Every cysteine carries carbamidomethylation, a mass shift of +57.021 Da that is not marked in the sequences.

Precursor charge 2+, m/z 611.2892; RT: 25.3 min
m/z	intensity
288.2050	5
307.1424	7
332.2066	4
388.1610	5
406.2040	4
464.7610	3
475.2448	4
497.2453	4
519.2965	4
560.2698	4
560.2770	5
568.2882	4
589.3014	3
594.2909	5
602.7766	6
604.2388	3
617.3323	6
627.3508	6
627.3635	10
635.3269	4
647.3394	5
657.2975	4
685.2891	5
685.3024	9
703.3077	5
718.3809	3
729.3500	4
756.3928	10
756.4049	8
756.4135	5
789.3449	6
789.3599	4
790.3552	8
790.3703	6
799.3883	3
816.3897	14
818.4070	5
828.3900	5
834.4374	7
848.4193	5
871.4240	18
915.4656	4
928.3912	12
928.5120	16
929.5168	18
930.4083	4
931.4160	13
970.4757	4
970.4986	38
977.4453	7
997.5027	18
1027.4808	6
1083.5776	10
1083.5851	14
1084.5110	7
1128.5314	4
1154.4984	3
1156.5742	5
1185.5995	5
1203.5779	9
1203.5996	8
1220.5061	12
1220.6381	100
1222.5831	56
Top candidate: HGAQSFGAGN[Deamidated]FK
Chance of being right: 55%
Annotated peaks:
288.2050	5	n/a
307.1424	7	n/a
332.2066	4	n/a
388.1610	5	n/a
406.2040	4	n/a
464.7610	3	n/a
475.2448	4	n/a
497.2453	4	n/a
519.2965	4	n/a
560.2698	4	n/a
560.2770	5	n/a
568.2882	4	n/a
589.3014	3	n/a
594.2909	5	y6
602.7766	6	precursor-NH3²⁺
604.2388	3	n/a
617.3323	6	n/a
627.3508	6	n/a
627.3635	10	n/a
635.3269	4	n/a
647.3394	5	n/a
657.2975	4	n/a
685.2891	5	n/a
685.3024	9	b7
703.3077	5	n/a
718.3809	3	n/a
729.3500	4	n/a
756.3928	10	n/a
756.4049	8	n/a
756.4135	5	n/a
789.3449	6	n/a
789.3599	4	n/a
790.3552	8	n/a
790.3703	6	n/a
799.3883	3	n/a
816.3897	14	n/a
818.4070	5	n/a
828.3900	5	y8
834.4374	7	n/a
848.4193	5	n/a
871.4240	18	n/a
915.4656	4	n/a
928.3912	12	b10
928.5120	16	n/a
929.5168	18	n/a
930.4083	4	n/a
931.4160	13	n/a
970.4757	4	n/a
970.4986	38	n/a
977.4453	7	n/a
997.5027	18	n/a
1027.4808	6	y10
1083.5776	10	n/a
1083.5851	14	n/a
1084.5110	7	y11
1128.5314	4	n/a
1154.4984	3	n/a
1156.5742	5	n/a
1185.5995	5	n/a
1203.5779	9	n/a
1203.5996	8	n/a
1220.5061	12	n/a
1220.6381	100	n/a
1222.5831	56	n/a

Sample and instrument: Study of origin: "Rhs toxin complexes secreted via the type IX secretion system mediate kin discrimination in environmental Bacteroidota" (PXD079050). Derived from Chryseobacterium nematophagum. Sample details: material: culture supernatant (secreted proteins); time: overnight culture; extract: TCA precipitation. Digestion of the proteins employed trypsin. Run on timsTOF HT.